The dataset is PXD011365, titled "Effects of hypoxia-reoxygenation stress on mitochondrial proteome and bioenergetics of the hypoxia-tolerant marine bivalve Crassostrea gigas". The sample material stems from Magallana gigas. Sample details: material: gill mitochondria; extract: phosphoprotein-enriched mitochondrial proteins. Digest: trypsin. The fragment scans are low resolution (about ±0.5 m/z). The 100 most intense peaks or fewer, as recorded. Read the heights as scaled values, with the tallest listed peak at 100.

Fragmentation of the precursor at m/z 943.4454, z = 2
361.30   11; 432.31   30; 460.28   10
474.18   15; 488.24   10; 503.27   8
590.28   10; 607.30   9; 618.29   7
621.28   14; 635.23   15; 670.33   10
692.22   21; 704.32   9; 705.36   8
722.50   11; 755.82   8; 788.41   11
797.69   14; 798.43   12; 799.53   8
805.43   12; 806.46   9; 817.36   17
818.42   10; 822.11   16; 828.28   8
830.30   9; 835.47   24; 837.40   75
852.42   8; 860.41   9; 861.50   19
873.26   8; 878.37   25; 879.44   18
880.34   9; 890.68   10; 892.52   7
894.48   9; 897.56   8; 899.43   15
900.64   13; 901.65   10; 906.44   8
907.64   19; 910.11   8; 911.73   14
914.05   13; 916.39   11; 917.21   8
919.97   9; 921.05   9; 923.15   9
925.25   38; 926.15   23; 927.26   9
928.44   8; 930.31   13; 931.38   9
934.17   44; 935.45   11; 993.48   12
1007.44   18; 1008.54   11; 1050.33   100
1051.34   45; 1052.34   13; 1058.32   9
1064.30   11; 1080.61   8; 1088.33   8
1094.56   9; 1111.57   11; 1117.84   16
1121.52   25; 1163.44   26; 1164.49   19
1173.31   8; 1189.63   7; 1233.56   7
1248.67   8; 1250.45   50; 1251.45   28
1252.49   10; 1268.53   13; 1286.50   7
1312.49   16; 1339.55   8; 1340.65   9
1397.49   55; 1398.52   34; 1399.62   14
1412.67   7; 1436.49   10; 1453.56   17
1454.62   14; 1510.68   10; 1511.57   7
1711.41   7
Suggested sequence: IVYGNAM[+15.9949]GEENAFLWR [0.99]
Formula: C85H124N22O25S
Calculated mass: 1884.8829 Da
Backbone bonds with an ion: 13 of 15
Order not shown by the fragments: I1-V2, W15-R16
Ion assignments: 361.30 y2, 474.18 y3, 590.28 a6, 618.29 b6, 621.28 y4, 670.33 y11++, 692.22 y5, 755.82 y13++, 788.41 y6-H2O, 822.11 b8, 828.28 y14-H2O++, 837.40 y14++, 934.17 p-H2O++, 935.45 y7, 1064.30 y8, 1080.61 b10, 1121.52 y9, 1268.53 y10, 1339.55 y11, 1412.67 b13, 1436.49 y12-NH3, 1453.56 y12, 1454.62 y12 isotope, 1510.68 y13, 1511.57 y13 isotope